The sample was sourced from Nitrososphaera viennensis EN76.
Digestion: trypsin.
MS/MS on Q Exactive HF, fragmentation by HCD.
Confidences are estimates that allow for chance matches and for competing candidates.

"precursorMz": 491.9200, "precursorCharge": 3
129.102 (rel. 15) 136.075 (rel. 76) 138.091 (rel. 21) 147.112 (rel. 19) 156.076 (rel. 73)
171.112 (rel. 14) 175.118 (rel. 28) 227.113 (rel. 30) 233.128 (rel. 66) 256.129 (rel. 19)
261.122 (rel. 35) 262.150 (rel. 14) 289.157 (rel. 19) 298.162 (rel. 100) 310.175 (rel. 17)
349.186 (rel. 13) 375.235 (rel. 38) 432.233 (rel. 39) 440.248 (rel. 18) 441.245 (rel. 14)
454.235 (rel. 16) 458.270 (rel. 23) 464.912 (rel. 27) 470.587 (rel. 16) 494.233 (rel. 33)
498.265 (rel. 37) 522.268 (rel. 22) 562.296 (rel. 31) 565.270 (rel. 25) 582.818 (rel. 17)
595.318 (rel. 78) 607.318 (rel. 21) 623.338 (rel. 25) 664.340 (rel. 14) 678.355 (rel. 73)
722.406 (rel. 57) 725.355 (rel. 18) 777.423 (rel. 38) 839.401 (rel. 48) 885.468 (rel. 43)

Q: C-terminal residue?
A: R (arginine).

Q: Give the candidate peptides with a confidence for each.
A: IREYYNLM(ox)ISR, confident

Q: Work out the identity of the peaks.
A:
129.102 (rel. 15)[n/a] 136.075 (rel. 76)[immonium Y] 138.091 (rel. 21)[n/a] 147.112 (rel. 19)[n/a] 156.076 (rel. 73)[n/a]
171.112 (rel. 14)[n/a] 175.118 (rel. 28)[y1] 227.113 (rel. 30)[n/a] 233.128 (rel. 66)[n/a] 256.129 (rel. 19)[n/a]
261.122 (rel. 35)[n/a] 262.150 (rel. 14)[y2] 289.157 (rel. 19)[n/a] 298.162 (rel. 100)[n/a] 310.175 (rel. 17)[n/a]
349.186 (rel. 13)[n/a] 375.235 (rel. 38)[y3] 432.233 (rel. 39)[n/a] 440.248 (rel. 18)[n/a] 441.245 (rel. 14)[n/a]
454.235 (rel. 16)[n/a] 458.270 (rel. 23)[y4-CH4SO] 464.912 (rel. 27)[n/a] 470.587 (rel. 16)[precursor-CH4SO^3+] 494.233 (rel. 33)[n/a]
498.265 (rel. 37)[n/a] 522.268 (rel. 22)[y4] 562.296 (rel. 31)[b4] 565.270 (rel. 25)[n/a] 582.818 (rel. 17)[n/a]
595.318 (rel. 78)[n/a] 607.318 (rel. 21)[n/a] 623.338 (rel. 25)[n/a] 664.340 (rel. 14)[n/a] 678.355 (rel. 73)[n/a]
722.406 (rel. 57)[n/a] 725.355 (rel. 18)[b5] 777.423 (rel. 38)[n/a] 839.401 (rel. 48)[b6] 885.468 (rel. 43)[n/a]